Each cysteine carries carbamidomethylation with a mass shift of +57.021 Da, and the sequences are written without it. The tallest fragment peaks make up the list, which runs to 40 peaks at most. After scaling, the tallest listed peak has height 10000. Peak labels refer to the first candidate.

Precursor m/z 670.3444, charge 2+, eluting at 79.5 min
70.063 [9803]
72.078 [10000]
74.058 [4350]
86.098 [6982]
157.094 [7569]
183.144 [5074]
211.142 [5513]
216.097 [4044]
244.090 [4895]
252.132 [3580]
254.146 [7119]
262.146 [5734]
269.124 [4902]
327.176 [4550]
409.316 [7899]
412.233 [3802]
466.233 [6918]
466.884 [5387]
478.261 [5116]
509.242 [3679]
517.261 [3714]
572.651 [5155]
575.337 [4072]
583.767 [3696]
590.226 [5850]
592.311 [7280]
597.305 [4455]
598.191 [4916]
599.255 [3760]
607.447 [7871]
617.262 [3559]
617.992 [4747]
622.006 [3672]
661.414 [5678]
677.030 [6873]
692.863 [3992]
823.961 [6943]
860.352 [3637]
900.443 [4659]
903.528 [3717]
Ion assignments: nothing assigned
Candidate: none found
Neutral mass: 1338.674 Da

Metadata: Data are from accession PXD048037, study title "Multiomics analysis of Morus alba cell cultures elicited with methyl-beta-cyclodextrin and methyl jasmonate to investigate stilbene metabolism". The material is from Morus alba. Sample conditions: material: suspension culture cells; extract: total protein, phenol extraction, tryptic digest; time: 72 h. Peptides were produced with trypsin as the protease. Fragmentation by CID; spectra measured on 6550 iFunnel Q-TOF LC/MS.